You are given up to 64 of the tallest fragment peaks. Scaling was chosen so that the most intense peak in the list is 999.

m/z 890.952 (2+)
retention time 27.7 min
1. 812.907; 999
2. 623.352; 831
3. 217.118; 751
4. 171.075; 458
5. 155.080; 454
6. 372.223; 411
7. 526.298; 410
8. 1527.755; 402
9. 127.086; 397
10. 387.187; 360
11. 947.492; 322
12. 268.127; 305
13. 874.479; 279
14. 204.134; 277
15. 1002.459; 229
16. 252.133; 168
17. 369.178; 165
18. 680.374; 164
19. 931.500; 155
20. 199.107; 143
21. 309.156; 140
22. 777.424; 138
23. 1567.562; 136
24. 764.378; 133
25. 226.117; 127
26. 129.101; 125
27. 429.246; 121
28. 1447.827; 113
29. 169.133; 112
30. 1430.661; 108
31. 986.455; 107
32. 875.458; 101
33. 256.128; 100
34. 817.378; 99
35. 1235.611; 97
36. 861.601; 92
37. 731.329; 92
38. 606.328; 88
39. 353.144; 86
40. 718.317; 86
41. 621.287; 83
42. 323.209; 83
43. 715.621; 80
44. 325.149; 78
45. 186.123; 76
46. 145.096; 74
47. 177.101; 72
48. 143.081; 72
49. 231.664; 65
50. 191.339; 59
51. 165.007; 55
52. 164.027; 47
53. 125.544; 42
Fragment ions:
* 204.134 = y2 +GK
* 372.223 = y4 +PA
* 429.246 = y5 +G
* 526.298 = y6 +P
* 623.352 = y7 +P
* 680.374 = y8 +G
* 777.424 = y9 +P
* 874.479 = y10 +P
* 931.500 = y11 +G
* 1527.755 = y18
* 764.378 = y18(2+)
* 812.907 = y19(2+) +P
* 186.123 = y2-H2O
* 606.328 = y7-NH3
* 129.101 = a2
* 127.086 = internal-GP-CO
* 143.081 = internal-P(ox)G-CO
* 155.080 = internal-GP
* 171.075 = internal-P(ox)G
* 226.117 = internal-AGP
* 252.133 = internal-GPP
* 268.127 = internal-GPP(ox)
* 309.156 = internal-GPPG
* 325.149 = internal-GPP(ox)G
Candidate peptides:
1. VGPP(ox)GPSGNAGPPGPPGPAGK	65%
2. VGPPGP(ox)SGNAGPPGPPGPAGK	10%
Same sequence; the site is what is uncertain.

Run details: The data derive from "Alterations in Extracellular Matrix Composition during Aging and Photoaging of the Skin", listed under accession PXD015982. The origin of the sample is Homo sapiens. Sample conditions: material: skin, inner arm (sun-protected); extract: insoluble ECM fraction (CNBr digest). Digestion of the proteins employed trypsin. Spectra from LTQ Orbitrap Velos, fragmentation method HCD.